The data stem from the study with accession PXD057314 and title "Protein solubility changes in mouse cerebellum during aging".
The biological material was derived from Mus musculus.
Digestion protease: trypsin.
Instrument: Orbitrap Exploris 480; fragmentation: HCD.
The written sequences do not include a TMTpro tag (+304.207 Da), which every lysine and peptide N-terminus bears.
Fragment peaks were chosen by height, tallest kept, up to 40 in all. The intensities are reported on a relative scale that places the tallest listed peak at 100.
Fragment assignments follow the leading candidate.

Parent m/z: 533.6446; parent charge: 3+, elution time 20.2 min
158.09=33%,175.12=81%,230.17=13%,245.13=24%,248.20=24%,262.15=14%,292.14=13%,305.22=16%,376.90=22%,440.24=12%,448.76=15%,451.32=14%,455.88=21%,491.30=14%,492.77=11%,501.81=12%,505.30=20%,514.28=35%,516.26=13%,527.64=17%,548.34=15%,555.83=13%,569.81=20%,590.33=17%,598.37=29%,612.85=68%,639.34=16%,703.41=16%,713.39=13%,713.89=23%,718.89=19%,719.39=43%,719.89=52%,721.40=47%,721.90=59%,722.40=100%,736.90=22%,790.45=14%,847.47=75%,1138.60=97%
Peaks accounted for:
1138.60	y11
175.12	y1
847.47	y8
612.85	b9^2+
158.09	y1-NH3
598.37	b3-NH3
245.13	y2-NH3
569.81	y11^2+
505.30	b7^2+
590.33	y5
527.64	parent-H2O^3+
703.41	y6
305.22	whole tag
448.76	b6^2+
262.15	y2
790.45	y7
555.83	b8^2+
292.14	PGH internal
440.24	b6-NH3^2+
492.77	y9^2+
Shortlist:
1. RPGHGSLTNISR	confident
Mass error: +9.1 ppm; Explained intensity: 51%; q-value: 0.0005; Protein's organism: Mus musculus